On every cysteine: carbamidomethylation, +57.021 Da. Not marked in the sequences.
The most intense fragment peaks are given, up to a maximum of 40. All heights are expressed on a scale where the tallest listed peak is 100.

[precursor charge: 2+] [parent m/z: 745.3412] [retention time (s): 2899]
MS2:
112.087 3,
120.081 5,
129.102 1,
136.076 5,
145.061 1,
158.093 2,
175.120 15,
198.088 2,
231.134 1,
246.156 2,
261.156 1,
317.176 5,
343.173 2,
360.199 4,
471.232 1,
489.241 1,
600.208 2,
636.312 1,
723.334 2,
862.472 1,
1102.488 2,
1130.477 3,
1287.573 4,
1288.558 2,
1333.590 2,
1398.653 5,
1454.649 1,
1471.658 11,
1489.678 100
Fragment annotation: 175.12 y(1), 246.16 y(2), 360.20 y(3), 489.24 y(4), 636.31 y(5), 862.47 y(7), 145.06 b(2), 1130.48 b(10), 158.09 y(1)-17, 343.17 y(3)-17, 471.23 y(4)-18, 198.09 b(3)-18, 1102.49 a(10), 1489.68 precursor, 112.09 imm R-17, 120.08 imm F
Ranked matches:
* GSATCELIFENAR with a sodium ion in place of a proton (+21.982 Da) (unlocalised) (good)
Protein: Cyclohex-1-ene-1-carbonyl-CoA dehydrogenase (bcd, A0A0B7GY05); Neutral mass: 1488.668 Da

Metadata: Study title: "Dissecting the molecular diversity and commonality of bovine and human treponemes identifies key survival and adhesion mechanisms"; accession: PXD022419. The sample was digested using trypsin. The measurements were made on Q Exactive.